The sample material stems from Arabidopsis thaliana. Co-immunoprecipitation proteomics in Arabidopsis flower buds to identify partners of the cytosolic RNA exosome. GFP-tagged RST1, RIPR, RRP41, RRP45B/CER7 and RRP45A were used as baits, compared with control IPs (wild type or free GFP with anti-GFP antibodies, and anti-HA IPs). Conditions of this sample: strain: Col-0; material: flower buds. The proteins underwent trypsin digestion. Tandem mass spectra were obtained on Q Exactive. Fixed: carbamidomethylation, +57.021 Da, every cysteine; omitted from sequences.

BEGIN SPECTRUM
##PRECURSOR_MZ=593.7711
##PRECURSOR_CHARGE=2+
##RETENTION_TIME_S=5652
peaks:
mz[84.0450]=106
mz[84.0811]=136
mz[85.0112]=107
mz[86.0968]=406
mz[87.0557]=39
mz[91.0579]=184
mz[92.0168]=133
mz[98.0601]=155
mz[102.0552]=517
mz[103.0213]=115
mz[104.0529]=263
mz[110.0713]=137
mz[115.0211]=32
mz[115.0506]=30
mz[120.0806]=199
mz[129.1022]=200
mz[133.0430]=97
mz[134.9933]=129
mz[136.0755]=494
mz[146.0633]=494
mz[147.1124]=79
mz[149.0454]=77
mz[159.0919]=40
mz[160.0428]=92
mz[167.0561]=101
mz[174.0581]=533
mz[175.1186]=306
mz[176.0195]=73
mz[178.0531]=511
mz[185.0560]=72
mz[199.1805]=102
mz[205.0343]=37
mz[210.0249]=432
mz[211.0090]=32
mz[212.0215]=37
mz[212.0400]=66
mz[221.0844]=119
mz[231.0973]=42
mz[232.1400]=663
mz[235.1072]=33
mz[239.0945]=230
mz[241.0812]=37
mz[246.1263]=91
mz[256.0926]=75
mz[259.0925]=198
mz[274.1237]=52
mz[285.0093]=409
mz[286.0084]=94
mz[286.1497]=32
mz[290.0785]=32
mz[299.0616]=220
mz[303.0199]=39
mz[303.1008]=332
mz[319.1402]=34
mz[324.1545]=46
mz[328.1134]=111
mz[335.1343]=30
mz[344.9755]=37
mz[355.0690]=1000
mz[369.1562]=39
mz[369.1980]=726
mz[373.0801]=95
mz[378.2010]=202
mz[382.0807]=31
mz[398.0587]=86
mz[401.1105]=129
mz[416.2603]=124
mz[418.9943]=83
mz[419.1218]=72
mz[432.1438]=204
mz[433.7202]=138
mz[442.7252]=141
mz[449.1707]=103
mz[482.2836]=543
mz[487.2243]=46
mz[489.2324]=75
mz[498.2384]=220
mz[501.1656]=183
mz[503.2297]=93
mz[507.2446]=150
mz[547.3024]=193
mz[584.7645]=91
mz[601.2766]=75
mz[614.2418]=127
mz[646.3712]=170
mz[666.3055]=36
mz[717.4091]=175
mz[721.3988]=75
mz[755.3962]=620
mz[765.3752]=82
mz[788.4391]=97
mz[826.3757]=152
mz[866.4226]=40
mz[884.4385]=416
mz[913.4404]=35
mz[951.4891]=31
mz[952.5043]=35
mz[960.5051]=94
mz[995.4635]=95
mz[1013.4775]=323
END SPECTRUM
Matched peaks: 84.0450: imm(E-H2O), 86.0968: imm(L/I), 102.0552: imm(E), 104.0529: imm(M), 110.0713: imm(H), 133.0430: imm(C(cam)), 146.0633: a1, 174.0581: b1, 175.1186: y1, 231.0973: int EE-CO, 232.1400: y2, 241.0812: int EE-H2O, 246.1263: int CL-CO, 259.0925: int EE, 274.1237: int CL, 290.0785: int EC, 303.1008: b2, 369.1980: y3, 378.2010: y6++, 401.1105: int EEC-H2O, 419.1218: int EEC, 432.1438: b3, 433.7202: y7-H2O++, 442.7252: y7++, 482.2836: y4, 498.2384: y8-H2O++, 507.2446: y8++, 584.7645: parent-H2O++, 755.3962: y6, 866.4226: y7-H2O, 884.4385: y7, 995.4635: y8-H2O, 1013.4775: y8
Possible peptides: {"(ac)-MEECLLHGR": "99%"}
Modifications: acetylation on the N-terminus; Calculated mass: 1185.5271 Da; Precursor error: +0.5 ppm; Bond coverage: 7 of 8; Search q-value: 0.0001; Observed mass: 1185.528 Da; Order not shown by the fragments: C4-L5
Probable co-eluting peptide: NKEMPPEYAAVMIQR/3 at m/z 592.96, with 416.2603: y3, 503.2297: b4, 547.3024: y4, 646.3712: y5, 717.4091: y6, 788.4391: y7, 826.3757: b7